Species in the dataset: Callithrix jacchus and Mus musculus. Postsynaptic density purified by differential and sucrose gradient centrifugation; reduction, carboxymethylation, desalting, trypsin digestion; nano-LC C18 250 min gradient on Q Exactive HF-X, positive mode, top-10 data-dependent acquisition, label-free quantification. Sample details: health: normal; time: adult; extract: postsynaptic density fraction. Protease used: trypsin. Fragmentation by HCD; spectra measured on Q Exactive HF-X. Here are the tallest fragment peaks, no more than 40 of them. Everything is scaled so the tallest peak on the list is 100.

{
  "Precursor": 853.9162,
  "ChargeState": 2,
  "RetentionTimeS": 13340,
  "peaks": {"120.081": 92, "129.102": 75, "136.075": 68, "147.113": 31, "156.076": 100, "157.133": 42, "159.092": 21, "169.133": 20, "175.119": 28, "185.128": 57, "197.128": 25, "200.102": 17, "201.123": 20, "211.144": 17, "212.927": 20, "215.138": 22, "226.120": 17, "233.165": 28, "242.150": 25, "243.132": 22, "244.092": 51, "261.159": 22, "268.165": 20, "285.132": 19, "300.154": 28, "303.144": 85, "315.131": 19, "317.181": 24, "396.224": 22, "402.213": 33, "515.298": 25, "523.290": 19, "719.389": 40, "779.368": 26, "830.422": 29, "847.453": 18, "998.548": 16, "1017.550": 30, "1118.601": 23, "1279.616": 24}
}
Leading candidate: LADQC[Carboxymethyl]TGLQGFLVFH - very high
Mods: carboxymethylation on C5 | Elemental formula: C77H115N19O23S | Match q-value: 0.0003 | Observed mass: 1705.818 Da | Peptide ends: one end was not made by the enzyme
Annotation:
156.076 → y1+
120.081 → imm(F)
303.144 → y2+
185.128 → b2+
244.092 → DQ internal
157.133 → a2+
719.389 → y6+
402.213 → y3+
1017.550 → y9+
830.422 → y7-NH3+
300.154 → b3+
233.165 → FL-CO internal
242.150 → LQ internal
515.298 → y4+
1279.616 → y11+
1118.601 → y10+
261.159 → FL internal
285.132 → y2-H2O+
315.131 → ADQ internal
847.453 → y7+